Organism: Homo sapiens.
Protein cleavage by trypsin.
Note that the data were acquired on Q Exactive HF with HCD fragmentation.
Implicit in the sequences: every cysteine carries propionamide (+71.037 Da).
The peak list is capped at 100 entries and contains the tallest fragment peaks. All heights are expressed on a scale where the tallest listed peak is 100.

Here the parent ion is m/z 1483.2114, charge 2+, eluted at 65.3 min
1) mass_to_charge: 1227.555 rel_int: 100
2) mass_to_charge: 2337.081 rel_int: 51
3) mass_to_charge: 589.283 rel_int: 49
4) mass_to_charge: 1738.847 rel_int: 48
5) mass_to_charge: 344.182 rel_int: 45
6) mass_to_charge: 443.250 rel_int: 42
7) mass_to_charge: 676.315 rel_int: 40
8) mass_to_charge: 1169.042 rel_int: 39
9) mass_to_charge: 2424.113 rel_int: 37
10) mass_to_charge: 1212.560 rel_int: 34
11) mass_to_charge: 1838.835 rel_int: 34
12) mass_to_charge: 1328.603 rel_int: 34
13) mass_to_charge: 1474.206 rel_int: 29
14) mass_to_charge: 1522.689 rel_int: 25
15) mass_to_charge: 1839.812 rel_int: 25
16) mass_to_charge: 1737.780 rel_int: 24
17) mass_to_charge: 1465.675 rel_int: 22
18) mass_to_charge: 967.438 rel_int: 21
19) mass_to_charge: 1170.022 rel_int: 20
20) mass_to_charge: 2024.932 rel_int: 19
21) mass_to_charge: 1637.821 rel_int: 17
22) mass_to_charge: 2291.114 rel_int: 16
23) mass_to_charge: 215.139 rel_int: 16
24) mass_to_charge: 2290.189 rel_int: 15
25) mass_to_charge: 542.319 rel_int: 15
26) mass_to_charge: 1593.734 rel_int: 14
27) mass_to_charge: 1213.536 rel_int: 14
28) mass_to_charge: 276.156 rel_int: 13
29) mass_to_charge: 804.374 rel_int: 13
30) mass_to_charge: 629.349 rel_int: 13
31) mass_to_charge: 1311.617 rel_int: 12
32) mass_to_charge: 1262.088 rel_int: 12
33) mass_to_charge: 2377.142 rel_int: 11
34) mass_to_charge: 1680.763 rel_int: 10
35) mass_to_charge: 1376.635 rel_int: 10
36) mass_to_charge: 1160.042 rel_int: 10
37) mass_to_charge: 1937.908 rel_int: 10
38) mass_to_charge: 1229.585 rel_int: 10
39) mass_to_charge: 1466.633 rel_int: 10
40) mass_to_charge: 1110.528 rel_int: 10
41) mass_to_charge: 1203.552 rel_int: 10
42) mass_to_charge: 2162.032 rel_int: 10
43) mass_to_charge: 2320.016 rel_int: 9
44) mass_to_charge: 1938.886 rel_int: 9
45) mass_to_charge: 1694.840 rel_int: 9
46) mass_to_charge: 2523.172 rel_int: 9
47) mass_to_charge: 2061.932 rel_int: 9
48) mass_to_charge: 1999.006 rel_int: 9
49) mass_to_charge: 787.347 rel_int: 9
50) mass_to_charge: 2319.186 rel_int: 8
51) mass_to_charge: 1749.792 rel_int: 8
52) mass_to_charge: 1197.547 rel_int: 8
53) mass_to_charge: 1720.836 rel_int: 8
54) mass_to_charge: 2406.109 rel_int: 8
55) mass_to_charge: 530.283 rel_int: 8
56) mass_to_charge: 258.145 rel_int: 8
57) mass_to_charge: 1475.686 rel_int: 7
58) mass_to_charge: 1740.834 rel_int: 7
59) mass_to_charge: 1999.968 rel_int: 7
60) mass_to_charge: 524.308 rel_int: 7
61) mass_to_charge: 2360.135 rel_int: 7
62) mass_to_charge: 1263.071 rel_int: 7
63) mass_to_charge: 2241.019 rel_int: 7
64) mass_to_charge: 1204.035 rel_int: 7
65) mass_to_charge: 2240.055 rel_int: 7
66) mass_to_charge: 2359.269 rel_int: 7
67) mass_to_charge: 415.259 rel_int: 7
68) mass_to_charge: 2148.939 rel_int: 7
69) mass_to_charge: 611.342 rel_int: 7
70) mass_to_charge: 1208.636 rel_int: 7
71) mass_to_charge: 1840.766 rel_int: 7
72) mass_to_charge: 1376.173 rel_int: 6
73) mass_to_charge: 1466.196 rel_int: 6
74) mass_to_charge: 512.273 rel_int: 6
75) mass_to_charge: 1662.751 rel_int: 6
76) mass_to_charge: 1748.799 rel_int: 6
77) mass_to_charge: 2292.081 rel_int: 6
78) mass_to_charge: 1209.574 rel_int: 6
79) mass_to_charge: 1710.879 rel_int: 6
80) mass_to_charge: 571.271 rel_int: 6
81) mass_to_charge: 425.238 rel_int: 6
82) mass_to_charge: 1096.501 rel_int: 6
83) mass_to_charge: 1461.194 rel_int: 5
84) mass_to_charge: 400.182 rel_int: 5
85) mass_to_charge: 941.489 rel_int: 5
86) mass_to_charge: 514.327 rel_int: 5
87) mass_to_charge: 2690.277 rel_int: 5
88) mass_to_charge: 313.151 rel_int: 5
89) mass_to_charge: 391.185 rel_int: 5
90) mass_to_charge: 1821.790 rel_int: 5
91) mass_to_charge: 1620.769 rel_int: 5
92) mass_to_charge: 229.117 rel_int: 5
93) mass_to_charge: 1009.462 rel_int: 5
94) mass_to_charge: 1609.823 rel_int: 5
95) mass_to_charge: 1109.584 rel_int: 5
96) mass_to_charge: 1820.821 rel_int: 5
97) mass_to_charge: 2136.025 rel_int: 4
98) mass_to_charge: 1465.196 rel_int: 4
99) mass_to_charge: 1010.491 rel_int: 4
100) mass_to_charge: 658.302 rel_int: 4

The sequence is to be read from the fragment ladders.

Precursor m/z = 1483.2114, charge = 2+, neutral mass = 2964.408 Da.

For the y series, read from the C-terminus and start from water plus a proton (19.018):
y2 276.156: +257.138 = a gap that fits E + K, or R + T (order open)
y3 391.185: +115.029 = D
y5 589.283: +198.098 = a gap that fits P + T (order open)
y6 676.315: +87.032 = S
y7 804.374: +128.059 = Q
y8 967.438: +163.064 = Y
y10 1227.555: +260.117 = a gap that fits L/I + M(+15.99), or P + Y (order open)
y11 1328.603: +101.048 = T
y12 1465.675: +137.072 = H
y13 1522.689: +57.014 = G
y14 1593.734: +71.045 = A
y15 1680.763: +87.029 = S
y16 1737.780: +57.017 = G
y17 1838.835: +101.055 = T
y18 1937.908: +99.073 = V
y19 2024.932: +87.024 = S
y? 2337.081: +312.149 = a gap (residues unknown)
y? 2424.113: +87.032 = S
y? 2523.172: +99.059 = V
Beyond the last y ion, up to the whole peptide (MH+): 442.24 = a gap (residues unknown)

Here is the b series, read from the N-terminus and starting from a proton (1.007):
b2 215.139: +214.132 = a gap that fits L/I + T (order open)
b3 344.182: +129.043 = E
b4 443.250: +99.068 = V
b5 542.319: +99.069 = V
b6 629.349: +87.030 = S
b? 941.489: +312.140 = a gap (residues unknown)
b? 1637.821: +696.332 = a gap (residues unknown)
b? 2162.032: +524.211 = a gap (residues unknown)
b? 2377.142: +215.110 = a gap that fits K + S, or N + T, or Q + S (order open)
b? 2690.277: +313.135 = a gap (residues unknown)
From the last b ion to the whole peptide (MH+, less water): 257.13 = a gap that fits A + W, or E + K (order open)

From these steps alone: <gap 214.132>EVVS<gap 312.140>SVTGSAGHT<gap 260.117>YQS<gap 198.098>D<gap 257.138>.

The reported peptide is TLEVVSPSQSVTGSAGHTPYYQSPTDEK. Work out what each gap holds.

TL weighs 214.132, for the gap of 214.132.
PSQ weighs 312.143, for the gap of 312.140.
PY weighs 260.116, for the gap of 260.117.
PT weighs 198.100, for the gap of 198.098.
EK weighs 257.138, for the gap of 257.138.
Its calculated mass is 2964.399 Da, and the precursor gives 2964.408.

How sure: 99%
Peak labels: b2 215.139; int(EV) 229.117; y2-H2O 258.145; y2 276.156; int(PSQ) 313.151; b3 344.182; y3 391.185; int(SPSQ) 400.182; a4 415.259; b4-H2O 425.238; b4 443.250; a5 514.327; b5-H2O 524.308; b5 542.319; y5-H2O 571.271; y5 589.283; b6-H2O 611.342; b6 629.349; y6-H2O 658.302; y6 676.315; y7-NH3 787.347; y7 804.374; b9 941.489; y8 967.438; b11-H2O 1109.584; y22-H2O++ 1160.042; y22++ 1169.042; y23-H2O++ 1203.552; y23-NH3++ 1204.035; y23++ 1212.560; y10 1227.555; y24++ 1262.088; y25++ 1311.617; y11 1328.603; y12 1465.675; parent-H2O++ 1474.206; y13 1522.689; y14 1593.734; a17 1609.823; b17-NH3 1620.769; b17 1637.821; y15-H2O 1662.751; y15 1680.763; a18 1710.879; b18-H2O 1720.836; y16 1737.780; b18 1738.847; y17-H2O 1820.821; y17-NH3 1821.790; y17 1838.835; y18 1937.908; b20 1999.006; y19 2024.932; b21 2162.032; y22-NH3 2320.016; y22 2337.081; b23-NH3 2360.135; b23 2377.142; y23-H2O 2406.109; y23 2424.113; y24 2523.172; b26 2690.277